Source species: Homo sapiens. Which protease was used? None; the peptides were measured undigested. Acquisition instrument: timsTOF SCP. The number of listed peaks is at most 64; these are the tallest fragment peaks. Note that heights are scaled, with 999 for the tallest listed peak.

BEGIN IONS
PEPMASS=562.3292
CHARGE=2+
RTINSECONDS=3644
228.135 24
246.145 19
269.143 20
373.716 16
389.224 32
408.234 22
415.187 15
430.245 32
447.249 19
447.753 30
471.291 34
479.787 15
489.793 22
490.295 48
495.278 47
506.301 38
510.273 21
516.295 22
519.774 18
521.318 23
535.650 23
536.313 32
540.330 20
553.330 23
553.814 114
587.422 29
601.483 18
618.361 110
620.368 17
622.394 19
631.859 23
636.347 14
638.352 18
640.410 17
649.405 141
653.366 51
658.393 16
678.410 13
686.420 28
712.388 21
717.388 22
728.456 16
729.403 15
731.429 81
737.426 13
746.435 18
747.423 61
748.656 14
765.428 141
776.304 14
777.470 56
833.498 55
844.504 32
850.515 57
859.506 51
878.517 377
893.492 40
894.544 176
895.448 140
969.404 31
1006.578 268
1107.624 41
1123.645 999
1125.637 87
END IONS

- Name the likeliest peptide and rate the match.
  TQKLFFLQV, 99%

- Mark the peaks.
  228.135 -> y(2)-H2O, 246.145 -> y(2), 389.224 -> internal FLQ, 408.234 -> internal LFF, 471.291 -> b(4), 495.278 -> b(8)-NH3²⁺, 506.301 -> y(4), 521.318 -> internal LFFL, 553.330 -> parent-H2O²⁺, 553.814 -> parent-NH3²⁺, 618.361 -> b(5), 636.347 -> y(5)-NH3, 653.366 -> y(5), 737.426 -> a(6), 747.423 -> b(6)-H2O, 765.428 -> b(6), 850.515 -> a(7), 878.517 -> b(7), 894.544 -> y(7), 1006.578 -> b(8), 1123.645 -> parent

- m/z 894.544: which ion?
  m/z 894.544 is y(7): the last 7 residues (KLFFLQV), charge 1+.